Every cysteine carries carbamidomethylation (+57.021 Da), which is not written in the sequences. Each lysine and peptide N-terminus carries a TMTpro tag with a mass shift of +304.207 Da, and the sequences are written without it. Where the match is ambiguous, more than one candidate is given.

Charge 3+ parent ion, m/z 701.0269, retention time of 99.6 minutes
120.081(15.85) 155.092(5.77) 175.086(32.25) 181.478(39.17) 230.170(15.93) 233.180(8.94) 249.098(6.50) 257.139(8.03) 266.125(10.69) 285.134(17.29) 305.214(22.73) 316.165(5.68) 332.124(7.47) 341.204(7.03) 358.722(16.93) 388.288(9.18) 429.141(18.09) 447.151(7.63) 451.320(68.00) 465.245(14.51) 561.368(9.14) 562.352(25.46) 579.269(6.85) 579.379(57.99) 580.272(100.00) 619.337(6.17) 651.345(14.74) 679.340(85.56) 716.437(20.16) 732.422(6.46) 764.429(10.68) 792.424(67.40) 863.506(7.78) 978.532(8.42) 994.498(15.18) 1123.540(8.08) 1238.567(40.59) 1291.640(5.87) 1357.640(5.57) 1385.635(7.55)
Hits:
- CDVLW[+15.9949]EDFHQK (strong, 90%)
Modifications: oxidation on W5
Chemical formula: C82[13C]14H143N19[15N]4O27S
Precursor error: -0.3 ppm
Matched intensity: 83%
Cleavages seen: 10 of 10
Precursor neutral mass: 2100.059 Da
Fragment matches:
ion	m/z
imm F	120.081
int(FH-CO)	257.139
int(HQ)	266.125
int(FH)	285.134
intact tag	305.214
int(LW[+15.9949])	316.165
int(W[+15.9949]E)	332.124
y3(2+)	358.722
int(W[+15.9949]ED-H2O)	429.141
int(W[+15.9949]ED)	447.151
y1	451.320
b1	465.245
y2-H2O	561.368
y2-NH3	562.352
y2	579.379
b2	580.272
a3	651.345
b3	679.340
y3	716.437
a4	764.429
b4	792.424
y4	863.506
y5	978.532
b5	994.498
b6	1123.540
b7	1238.567
y7-H2O	1291.640
a8	1357.640
b8	1385.635

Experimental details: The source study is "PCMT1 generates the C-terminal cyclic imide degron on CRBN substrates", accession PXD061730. The study covers Homo sapiens and Mus musculus. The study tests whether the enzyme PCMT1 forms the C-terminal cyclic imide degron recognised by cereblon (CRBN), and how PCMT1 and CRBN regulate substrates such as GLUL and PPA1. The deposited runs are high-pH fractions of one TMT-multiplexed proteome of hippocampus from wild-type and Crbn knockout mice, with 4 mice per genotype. Sample conditions: run type: fraction series; material: hippocampus; tmt channels: wild type and Crbn knockout mice (4 each); fraction: 7. Proteins were proteolysed with trypsin. The peptide ions were fragmented by HCD; the mass spectrometer was Orbitrap Eclipse.